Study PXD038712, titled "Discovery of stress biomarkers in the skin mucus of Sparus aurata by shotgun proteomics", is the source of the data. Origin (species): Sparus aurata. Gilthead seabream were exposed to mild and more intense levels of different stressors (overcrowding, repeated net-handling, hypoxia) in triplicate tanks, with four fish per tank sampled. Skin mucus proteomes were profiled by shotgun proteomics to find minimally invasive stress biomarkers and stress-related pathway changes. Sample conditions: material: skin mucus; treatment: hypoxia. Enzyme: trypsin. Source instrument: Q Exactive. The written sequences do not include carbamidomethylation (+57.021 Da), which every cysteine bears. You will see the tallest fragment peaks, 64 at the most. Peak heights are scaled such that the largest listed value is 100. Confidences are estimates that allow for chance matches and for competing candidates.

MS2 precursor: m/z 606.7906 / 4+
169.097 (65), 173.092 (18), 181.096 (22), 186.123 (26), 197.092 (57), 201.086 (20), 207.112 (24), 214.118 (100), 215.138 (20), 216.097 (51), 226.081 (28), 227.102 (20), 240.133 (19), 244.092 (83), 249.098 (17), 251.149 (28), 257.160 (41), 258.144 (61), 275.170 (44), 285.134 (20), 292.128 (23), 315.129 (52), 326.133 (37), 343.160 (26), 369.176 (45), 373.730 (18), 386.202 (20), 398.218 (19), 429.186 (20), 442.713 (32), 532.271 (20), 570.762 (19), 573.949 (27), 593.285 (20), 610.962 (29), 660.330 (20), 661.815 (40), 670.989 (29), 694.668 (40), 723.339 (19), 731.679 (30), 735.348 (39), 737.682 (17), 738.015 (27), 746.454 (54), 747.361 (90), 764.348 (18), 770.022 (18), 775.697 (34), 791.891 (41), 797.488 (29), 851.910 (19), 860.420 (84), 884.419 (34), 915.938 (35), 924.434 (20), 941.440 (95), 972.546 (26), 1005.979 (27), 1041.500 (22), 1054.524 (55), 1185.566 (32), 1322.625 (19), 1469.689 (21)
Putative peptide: VNEAYQHLFHMLGHSQQEQK
Match confidence: almost certain
Competing matches: none found
Elemental formula: C106H158N32O32S
Precursor mass error: -4.4 ppm
Intensity explained: 77%
Bond coverage: 16 of 19
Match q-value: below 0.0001
Taxon: Sparus aurata
Precursor neutral mass: 2423.133 Da
Stretches of unproven order: Y5-Q6, Q17-E18, Q19-K20
Ion assignments: 214.118 (b2), 941.440 (y8), 747.361 (y6), 860.420 (y14 2+), 244.092 (NE internal), 258.144 (y2-NH3), 197.092 (b2-NH3), 1054.524 (y9), 315.129 (NEA internal), 216.097 (SQ internal), 275.170 (y2), 257.160 (y2-H2O), 791.891 (y13 2+), 694.668 (y17 3+), 661.815 (y11 2+), 735.348 (y12 2+), 326.133 (b3-NH3), 915.938 (y15-NH3 2+), 775.697 (y19 3+), 884.419 (y7), 1185.566 (y10), 442.713 (y7 2+), 670.989 (y16 3+), 251.149 (HL internal), 226.081 (NE-H2O internal), 738.015 (y18 3+ isotope), 573.949 (y14 3+), 1005.979 (y16 2+), 343.160 (b3), 186.123 (a2), 292.128 (YQ internal), 1041.500 (y17 2+), 1469.689 (y12), 660.330 (y5), 593.285 (y10 2+), 532.271 (y4), 429.186 (YQH internal), 386.202 (y3-H2O), 285.134 (FH internal), 201.086 (EA internal), 851.910 (y14-NH3 2+), 1322.625 (y11), 398.218 (HLF internal), 173.092 (EA-CO internal), 737.682 (y18 3+)